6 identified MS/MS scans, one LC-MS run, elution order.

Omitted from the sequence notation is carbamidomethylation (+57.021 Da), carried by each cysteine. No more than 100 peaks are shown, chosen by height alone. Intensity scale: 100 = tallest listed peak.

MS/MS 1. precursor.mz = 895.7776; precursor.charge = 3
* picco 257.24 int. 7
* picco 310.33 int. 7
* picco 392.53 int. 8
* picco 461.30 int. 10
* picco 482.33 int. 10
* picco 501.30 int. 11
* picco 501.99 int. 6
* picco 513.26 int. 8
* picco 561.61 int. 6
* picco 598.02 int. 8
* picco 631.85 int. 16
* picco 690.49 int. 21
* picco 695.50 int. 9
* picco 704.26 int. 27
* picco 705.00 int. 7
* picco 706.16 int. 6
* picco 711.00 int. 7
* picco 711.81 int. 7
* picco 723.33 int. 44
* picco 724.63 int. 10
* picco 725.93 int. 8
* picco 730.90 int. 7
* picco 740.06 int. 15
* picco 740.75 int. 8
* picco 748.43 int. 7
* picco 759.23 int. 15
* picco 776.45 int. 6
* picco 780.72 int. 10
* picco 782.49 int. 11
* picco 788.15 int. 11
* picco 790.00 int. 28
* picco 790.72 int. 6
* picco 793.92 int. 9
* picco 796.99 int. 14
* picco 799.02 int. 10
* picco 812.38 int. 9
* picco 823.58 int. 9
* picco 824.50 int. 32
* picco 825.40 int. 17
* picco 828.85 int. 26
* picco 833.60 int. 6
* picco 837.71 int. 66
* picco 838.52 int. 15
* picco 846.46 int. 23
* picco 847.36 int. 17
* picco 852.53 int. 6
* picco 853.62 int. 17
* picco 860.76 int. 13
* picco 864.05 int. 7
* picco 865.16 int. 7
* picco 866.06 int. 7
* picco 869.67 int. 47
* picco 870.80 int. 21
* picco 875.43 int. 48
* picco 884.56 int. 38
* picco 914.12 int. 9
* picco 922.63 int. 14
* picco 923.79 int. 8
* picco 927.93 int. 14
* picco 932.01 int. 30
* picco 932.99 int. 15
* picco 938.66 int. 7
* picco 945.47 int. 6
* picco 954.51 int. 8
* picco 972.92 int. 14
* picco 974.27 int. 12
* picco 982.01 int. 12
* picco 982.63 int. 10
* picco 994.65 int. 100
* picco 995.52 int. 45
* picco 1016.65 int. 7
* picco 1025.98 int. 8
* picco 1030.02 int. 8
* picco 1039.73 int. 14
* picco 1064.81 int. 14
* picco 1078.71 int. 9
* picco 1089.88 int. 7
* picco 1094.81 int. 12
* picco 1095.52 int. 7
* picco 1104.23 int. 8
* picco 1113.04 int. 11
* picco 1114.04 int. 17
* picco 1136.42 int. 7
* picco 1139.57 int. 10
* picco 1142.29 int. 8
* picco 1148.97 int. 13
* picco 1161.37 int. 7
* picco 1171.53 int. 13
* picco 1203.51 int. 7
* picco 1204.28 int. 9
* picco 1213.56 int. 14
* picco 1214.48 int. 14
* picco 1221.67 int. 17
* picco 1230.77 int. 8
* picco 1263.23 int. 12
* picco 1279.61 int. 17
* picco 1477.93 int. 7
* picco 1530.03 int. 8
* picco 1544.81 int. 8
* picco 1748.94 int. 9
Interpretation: EQHLWVAVDDNVATIGITDFAQDK (confidence 99%)
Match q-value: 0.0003 | Residues the ladder does not order: E1-Q2, H3-L4, W5-V8, D10-V12, Q22-K24
Ions assigned:
y4	461.30
b8 2+	482.33
b12 2+	704.26
y6	723.33
b6-NH3	776.45
b14 2+	790.00
y7	824.50
y7 13C	825.40
b15-H2O 2+	837.71
b15 2+ or b7-H2O	846.46
b16 2+	875.43
b17-H2O 2+	922.63
b8-H2O	945.47
b18 2+	982.01
y9	994.65
y9 13C	995.52
b19 2+	1039.73
b9	1078.71
y20 2+	1089.88
b20-H2O 2+	1104.23
b20 2+	1113.04
b21-H2O 2+	1139.57
b21 2+	1148.97
y22 2+	1214.48
y12	1279.61
b13	1477.93
b16	1748.94

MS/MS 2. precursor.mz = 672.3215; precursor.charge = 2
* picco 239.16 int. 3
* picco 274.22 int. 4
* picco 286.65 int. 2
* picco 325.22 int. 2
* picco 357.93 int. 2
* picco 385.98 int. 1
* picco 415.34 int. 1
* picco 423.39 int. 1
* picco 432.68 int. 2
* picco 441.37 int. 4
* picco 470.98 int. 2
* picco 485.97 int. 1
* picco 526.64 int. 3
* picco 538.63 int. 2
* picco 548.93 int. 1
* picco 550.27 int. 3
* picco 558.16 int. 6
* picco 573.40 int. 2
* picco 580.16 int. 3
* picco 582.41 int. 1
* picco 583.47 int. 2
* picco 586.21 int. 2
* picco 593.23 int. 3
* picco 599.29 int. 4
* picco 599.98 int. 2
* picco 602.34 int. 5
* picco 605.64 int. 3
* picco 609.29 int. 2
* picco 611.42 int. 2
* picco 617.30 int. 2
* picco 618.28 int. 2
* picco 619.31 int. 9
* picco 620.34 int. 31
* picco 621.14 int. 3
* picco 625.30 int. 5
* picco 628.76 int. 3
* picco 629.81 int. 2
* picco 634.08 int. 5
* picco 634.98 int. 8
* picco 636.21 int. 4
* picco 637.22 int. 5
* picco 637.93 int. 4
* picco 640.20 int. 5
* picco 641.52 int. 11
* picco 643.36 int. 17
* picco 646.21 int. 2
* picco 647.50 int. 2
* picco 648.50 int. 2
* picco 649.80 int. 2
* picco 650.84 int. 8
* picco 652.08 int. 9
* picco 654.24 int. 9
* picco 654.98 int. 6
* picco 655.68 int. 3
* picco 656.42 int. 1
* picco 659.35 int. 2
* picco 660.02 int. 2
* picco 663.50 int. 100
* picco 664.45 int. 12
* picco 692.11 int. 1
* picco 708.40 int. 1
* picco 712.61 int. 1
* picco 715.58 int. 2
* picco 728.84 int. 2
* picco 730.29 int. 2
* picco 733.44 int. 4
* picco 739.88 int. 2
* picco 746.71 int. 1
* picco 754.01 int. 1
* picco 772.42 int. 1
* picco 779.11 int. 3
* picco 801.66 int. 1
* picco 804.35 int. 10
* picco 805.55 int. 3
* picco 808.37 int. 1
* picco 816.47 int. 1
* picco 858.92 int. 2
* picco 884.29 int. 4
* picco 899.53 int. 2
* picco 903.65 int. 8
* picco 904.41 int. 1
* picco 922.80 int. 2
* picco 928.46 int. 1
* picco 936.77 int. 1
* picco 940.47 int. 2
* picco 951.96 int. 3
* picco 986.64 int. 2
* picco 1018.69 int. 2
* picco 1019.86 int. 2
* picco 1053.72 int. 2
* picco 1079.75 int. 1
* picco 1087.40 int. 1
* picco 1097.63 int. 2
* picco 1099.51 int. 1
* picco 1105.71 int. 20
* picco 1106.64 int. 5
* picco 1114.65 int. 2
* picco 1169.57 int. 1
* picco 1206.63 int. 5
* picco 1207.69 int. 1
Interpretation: HTSDVACIGEVR (confidence 99%)
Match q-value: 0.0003 | Residues the ladder does not order: S3-D4, C7-E10, V11-R12
Ions assigned:
b2	239.16
y2	274.22
b4	441.37
b6-H2O	593.23
b6	611.42
precursor-H2O 2+	663.50
y6	733.44
y7	804.35
y8	903.65
y10	1105.71
y10 13C	1106.64
y11	1206.63
y11 13C	1207.69

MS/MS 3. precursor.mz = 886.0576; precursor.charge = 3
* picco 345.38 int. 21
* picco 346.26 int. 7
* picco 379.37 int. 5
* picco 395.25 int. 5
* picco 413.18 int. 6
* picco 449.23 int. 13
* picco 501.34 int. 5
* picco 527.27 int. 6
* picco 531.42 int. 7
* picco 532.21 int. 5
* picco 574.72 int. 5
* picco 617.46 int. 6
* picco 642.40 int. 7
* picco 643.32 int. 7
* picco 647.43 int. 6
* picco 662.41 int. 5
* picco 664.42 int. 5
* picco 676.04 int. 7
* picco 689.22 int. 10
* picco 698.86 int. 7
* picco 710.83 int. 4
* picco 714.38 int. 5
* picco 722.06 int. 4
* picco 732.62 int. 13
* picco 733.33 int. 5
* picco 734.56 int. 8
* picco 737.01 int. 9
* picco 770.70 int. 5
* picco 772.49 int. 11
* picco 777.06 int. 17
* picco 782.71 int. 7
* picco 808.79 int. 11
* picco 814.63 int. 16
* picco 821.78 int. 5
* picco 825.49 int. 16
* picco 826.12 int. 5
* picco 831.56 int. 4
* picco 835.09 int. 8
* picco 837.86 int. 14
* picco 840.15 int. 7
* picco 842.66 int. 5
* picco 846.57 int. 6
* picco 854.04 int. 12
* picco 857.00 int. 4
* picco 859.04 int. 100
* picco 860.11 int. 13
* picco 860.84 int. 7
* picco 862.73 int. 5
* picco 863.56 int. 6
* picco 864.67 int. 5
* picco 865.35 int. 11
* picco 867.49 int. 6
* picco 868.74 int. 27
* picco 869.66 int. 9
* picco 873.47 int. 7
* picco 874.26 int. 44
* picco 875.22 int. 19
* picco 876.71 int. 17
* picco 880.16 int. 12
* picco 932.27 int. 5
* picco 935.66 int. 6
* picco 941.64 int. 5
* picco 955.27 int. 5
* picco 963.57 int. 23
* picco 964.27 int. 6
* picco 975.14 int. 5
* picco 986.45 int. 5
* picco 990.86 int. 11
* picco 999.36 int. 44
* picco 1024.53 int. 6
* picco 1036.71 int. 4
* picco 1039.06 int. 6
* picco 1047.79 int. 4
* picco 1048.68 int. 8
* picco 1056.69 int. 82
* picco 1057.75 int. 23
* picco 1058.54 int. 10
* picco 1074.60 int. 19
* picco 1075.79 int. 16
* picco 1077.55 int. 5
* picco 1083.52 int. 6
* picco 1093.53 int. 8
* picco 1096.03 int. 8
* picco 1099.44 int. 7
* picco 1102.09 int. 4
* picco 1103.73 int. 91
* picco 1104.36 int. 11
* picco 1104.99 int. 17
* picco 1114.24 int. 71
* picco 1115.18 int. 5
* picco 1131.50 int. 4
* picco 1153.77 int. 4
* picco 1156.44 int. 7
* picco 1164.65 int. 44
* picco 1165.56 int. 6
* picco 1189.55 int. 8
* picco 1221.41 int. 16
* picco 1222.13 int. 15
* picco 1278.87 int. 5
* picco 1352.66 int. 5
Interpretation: QSLTDDAM[Oxidation]ESVSVEETHEAGTFEK (confidence 90%)
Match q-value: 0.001 | Residues the ladder does not order: Q1-S2, M8-E9, S10-V11, V13-K24
Ions assigned:
b4-NH3	413.18
b5-H2O	527.27
y12 2+	689.22
y13 2+	732.62
y21 3+	777.06
y22 3+	814.63
y15 2+	825.49
precursor-H2O 3+	880.16
y17 2+	963.57
y18 2+	999.36
y19 2+	1056.69
y20-H2O 2+	1104.99
y20 2+	1114.24
y21 2+	1164.65
y22 2+	1221.41

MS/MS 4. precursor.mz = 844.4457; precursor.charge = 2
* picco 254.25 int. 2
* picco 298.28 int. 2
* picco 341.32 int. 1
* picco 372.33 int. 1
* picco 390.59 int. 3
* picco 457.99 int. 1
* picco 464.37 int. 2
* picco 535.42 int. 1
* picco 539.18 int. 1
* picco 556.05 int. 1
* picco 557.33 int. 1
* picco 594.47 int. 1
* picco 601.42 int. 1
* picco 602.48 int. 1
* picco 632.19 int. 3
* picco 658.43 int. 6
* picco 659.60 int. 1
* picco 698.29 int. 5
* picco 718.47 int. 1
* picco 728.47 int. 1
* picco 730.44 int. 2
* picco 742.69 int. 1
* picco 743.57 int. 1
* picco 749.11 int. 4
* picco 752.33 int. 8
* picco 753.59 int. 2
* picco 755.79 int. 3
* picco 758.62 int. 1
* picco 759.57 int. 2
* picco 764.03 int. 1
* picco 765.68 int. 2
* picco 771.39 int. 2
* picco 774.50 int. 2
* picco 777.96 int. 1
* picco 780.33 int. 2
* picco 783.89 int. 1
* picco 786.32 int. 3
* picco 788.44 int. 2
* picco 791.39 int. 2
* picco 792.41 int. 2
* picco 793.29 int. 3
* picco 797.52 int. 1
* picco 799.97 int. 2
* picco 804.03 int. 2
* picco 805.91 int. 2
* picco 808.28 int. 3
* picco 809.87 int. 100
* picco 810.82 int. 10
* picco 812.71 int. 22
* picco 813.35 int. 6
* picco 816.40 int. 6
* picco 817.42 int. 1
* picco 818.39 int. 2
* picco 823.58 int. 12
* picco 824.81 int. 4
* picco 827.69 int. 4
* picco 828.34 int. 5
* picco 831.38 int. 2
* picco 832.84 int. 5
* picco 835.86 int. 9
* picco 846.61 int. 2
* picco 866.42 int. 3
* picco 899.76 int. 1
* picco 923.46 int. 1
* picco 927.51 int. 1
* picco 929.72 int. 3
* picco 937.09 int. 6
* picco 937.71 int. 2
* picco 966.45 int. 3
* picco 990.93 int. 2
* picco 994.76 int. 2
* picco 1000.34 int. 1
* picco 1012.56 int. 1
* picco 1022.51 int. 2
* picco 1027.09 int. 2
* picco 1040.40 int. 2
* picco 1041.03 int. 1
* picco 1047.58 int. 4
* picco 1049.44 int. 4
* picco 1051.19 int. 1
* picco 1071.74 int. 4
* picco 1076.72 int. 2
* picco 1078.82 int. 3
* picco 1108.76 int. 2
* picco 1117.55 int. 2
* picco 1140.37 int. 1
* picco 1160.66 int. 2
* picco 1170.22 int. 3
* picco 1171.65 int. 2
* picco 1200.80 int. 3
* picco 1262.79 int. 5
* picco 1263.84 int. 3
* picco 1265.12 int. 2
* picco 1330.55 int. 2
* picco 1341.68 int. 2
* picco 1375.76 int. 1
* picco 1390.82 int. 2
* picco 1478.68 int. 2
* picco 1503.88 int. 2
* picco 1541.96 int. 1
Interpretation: IAIQGEM[Oxidation]LSAGHFGIK (confidence 90%)
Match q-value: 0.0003 | Residues the ladder does not order: I1-A2, G5-M7, S9-A10, G11-H12, F13-K16
Ions assigned:
y4	464.37
y12 2+	632.19
y6	658.43
y6 13C	659.60
y14 2+	752.33
y8	816.40
y8 13C	817.42
precursor-H2O 2+	835.86
y9	929.72
y12	1262.79
y12 13C	1263.84
y13	1390.82

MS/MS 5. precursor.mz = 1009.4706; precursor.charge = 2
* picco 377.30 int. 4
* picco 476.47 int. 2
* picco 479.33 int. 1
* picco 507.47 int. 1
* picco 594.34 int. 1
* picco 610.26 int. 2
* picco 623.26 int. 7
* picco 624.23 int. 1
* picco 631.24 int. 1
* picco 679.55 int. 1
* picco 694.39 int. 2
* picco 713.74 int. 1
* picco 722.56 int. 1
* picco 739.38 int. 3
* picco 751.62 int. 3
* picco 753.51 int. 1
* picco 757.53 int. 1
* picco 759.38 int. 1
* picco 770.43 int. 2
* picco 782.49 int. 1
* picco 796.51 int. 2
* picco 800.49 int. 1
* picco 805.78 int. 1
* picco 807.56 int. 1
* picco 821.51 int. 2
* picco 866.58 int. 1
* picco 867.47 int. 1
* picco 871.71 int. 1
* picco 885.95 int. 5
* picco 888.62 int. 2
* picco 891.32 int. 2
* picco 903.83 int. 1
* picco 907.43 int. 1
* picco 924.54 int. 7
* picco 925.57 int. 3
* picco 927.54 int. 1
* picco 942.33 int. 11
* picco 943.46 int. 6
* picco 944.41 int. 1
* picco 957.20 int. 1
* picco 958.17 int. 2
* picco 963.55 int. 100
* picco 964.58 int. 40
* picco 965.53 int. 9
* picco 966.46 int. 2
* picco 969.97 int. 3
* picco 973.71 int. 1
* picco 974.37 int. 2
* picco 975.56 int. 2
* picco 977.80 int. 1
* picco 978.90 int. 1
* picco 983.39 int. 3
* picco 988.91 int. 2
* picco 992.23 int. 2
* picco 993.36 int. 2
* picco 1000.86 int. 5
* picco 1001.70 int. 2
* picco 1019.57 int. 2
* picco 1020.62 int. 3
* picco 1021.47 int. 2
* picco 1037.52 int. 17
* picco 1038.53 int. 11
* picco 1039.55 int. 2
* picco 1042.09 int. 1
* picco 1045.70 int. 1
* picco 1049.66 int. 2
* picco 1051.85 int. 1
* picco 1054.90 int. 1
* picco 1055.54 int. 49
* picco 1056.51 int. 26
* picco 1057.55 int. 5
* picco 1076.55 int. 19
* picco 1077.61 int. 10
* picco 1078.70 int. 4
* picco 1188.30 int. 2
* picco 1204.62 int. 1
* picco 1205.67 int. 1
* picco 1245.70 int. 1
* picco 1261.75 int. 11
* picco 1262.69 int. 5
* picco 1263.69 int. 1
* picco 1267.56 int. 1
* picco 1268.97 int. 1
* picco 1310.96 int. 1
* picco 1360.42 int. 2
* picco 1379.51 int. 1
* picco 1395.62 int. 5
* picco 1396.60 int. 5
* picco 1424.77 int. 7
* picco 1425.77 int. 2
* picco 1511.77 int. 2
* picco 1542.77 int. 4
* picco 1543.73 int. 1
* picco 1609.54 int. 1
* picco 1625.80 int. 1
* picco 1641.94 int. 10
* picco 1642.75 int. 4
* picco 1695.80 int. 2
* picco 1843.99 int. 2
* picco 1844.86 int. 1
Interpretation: TFEESYGQIPDGAFVAMR (confidence 99%)
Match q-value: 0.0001 | Residues the ladder does not order: T1-E4, G7-Q8, P10-D11, G12-A13, A16-R18
Ions assigned:
y3	377.30
y5	623.26
y5 13C	624.23
b6-H2O	739.38
y7	751.62
b8-H2O	924.54
b8	942.33
b8 13C	943.46
y9	963.55
y9 13C	964.58
b9-H2O	1037.52
b9	1055.54
b9 13C	1056.51
y10	1076.55
y10 13C	1077.61
y12	1261.75
y12 13C	1262.69
b13	1395.62
b13 13C	1396.60
y13	1424.77
y13 13C	1425.77
y14	1511.77
b14	1542.77
b14 13C	1543.73
b15	1641.94
b15 13C	1642.75

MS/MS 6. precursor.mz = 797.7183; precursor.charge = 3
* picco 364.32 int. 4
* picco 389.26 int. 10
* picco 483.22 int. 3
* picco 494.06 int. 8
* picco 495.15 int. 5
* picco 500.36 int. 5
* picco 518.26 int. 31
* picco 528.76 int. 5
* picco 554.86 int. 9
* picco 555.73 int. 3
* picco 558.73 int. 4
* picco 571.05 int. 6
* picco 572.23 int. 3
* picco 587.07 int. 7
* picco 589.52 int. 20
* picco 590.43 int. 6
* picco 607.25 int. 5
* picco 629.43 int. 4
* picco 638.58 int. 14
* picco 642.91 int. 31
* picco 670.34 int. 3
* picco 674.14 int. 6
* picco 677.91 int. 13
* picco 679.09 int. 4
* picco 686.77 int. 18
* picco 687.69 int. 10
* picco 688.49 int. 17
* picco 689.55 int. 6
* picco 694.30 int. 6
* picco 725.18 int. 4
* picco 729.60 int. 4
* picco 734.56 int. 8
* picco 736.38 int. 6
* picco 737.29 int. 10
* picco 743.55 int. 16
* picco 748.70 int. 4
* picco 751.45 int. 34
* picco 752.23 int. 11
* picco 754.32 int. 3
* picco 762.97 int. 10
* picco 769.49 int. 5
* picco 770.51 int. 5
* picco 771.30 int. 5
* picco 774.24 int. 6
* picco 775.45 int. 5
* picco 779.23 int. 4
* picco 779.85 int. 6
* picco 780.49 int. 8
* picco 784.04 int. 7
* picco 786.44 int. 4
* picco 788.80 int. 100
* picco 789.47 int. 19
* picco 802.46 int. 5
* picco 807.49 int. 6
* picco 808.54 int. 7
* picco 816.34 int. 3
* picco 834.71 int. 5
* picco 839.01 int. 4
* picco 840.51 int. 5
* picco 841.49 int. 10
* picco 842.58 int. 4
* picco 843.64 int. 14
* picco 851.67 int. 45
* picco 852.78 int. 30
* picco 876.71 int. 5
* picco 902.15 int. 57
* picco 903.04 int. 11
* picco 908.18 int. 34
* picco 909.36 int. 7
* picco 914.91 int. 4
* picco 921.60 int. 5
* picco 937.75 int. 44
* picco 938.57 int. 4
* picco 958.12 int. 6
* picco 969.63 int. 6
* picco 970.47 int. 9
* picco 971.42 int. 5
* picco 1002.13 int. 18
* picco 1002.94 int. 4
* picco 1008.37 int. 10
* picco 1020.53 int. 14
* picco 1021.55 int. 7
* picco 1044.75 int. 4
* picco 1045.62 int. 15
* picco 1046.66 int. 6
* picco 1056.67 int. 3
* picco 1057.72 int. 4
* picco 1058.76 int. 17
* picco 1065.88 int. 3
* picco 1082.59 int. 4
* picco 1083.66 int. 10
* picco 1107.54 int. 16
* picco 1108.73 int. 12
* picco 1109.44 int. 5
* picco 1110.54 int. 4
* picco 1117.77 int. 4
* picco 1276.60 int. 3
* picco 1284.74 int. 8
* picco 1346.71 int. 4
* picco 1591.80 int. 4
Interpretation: VYGPDGGQM[Oxidation]VSPAADELVAEIEK (confidence 90%)
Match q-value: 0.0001 | Residues the ladder does not order: V1-V10, P12-A13, D15-L17, E22-K23
Ions assigned:
y3 or a4	389.26
y4-H2O	500.36
y4	518.26
y5	589.52
y5 13C	590.43
b13 2+	638.58
y12 2+	642.91
y13 2+	686.77
y6	688.49
y6 13C	689.55
b17-H2O 2+	843.64
y17 2+ or b18 2+	902.15
b19 2+	937.75
b20 2+	1002.13
b10	1020.53
b10 13C	1021.55
y9	1045.62
y9 13C	1046.66
b21 2+	1058.76
b11	1107.54
b11 13C	1108.73
y12	1284.74
b14	1346.71

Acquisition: The sample was obtained from Eubacterium limosum. Digestion was done with trypsin. The data come from Orbitrap Fusion. The fragment scans are low resolution (about ±0.5 m/z).